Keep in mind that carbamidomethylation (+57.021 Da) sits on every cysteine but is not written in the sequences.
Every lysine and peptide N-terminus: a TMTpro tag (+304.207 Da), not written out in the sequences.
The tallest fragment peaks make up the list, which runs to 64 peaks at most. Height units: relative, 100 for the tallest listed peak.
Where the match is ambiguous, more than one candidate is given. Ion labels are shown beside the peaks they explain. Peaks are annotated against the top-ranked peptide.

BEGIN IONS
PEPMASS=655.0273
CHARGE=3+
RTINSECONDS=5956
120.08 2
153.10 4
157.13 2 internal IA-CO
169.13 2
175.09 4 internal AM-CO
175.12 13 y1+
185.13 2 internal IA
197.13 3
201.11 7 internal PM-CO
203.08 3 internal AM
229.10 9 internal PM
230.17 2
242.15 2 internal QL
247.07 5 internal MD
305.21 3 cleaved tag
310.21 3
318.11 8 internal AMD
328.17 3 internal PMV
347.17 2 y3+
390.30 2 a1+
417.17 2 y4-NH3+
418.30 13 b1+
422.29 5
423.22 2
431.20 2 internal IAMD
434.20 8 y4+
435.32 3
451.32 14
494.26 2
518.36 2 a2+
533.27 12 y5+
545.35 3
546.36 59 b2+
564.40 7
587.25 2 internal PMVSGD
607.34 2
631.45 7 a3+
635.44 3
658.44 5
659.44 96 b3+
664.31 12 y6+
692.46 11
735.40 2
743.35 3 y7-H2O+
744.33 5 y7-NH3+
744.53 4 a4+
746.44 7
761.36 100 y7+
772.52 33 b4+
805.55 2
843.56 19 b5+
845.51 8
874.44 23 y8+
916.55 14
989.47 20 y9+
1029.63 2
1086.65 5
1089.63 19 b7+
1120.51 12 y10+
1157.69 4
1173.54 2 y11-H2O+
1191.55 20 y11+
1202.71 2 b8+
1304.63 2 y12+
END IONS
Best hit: LQLIAMDLPMVSGDR - high, 99%
Modifications: only the fixed ones; Elemental formula: C79[13C]7H148N20[15N]2O25S2; Theoretical neutral mass: 1962.0603 Da; Measured neutral mass: 1962.060 Da; Order not fixed by the main ion series: G13-D14

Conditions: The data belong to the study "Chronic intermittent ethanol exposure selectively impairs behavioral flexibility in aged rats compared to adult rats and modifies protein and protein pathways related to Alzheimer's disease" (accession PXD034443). The material is from Rattus norvegicus. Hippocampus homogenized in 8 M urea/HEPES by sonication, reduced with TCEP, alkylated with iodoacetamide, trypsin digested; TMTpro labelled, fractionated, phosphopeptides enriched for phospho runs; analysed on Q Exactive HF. Sample conditions: material: hippocampus; time: young adult (8 weeks old at start); tmt mix: ethanol gavage and water gavage rats; fraction: 14. The enzyme used for digestion was trypsin. Acquisition instrument: Q Exactive HF.